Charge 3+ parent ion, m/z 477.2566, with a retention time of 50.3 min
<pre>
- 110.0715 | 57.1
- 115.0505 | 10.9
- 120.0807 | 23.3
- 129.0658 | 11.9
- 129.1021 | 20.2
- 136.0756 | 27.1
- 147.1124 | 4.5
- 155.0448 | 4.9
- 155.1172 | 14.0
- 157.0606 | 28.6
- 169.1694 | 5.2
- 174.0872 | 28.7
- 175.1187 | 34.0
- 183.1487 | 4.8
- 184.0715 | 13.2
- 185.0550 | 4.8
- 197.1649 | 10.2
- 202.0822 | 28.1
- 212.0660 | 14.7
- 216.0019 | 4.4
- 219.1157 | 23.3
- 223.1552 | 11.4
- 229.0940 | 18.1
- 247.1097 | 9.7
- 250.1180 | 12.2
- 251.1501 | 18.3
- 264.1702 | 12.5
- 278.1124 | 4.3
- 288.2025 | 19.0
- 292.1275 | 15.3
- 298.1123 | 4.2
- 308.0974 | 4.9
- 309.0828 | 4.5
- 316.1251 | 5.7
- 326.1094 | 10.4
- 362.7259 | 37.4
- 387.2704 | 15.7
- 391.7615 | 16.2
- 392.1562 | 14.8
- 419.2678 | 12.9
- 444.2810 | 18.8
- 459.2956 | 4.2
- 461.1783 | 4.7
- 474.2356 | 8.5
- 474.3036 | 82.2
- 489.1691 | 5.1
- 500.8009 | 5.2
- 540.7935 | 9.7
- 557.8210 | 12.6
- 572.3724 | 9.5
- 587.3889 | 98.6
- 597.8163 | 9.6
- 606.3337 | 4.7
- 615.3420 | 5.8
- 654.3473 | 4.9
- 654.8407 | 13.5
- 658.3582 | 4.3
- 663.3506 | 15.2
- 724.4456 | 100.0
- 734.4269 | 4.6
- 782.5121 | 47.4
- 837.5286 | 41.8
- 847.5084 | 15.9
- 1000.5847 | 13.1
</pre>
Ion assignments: 724.4456 [y(6)+] | 587.3889 [y(5)+] | 474.3036 [y(4)+] | 110.0715 [imm(H)] | 837.5286 [y(7)+] | 362.7259 [y(6)++] | 175.1187 [y(1)+] | 174.0872 [a(2)+] | 202.0822 [b(2)+] | 136.0756 [imm(Y)] | 288.2025 [y(2)+] | 251.1501 [internal LH] | 229.0940 [internal NN] | 387.2704 [y(3)+] | 392.1562 [internal NNY] | 184.0715 [b(2)-H2O+] | 1000.5847 [y(8)+] | 419.2678 [y(7)++] | 557.8210 [y(9)++] | 250.1180 [internal NY-CO] | 223.1552 [internal LH-CO] | 316.1251 [b(3)+] | 500.8009 [y(8)++] | 185.0550 [b(2)-NH3+] | 606.3337 [y(10)-NH3++] | 658.3582 [y(11)++] | 278.1124 [internal NY] | 298.1123 [b(3)-H2O+]
Interpretation: NSNNYLHLSVLR, 0.99
Monoisotopic mass: 1428.7474 Da
Bonds covered: 11 of 11
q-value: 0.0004
Specificity: one end was not made by the enzyme
Order not fixed by the main ion series: none

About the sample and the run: The sample derives from Homo sapiens. Digestion enzyme: trypsin. Measurements were performed with Q Exactive HF as the instrument.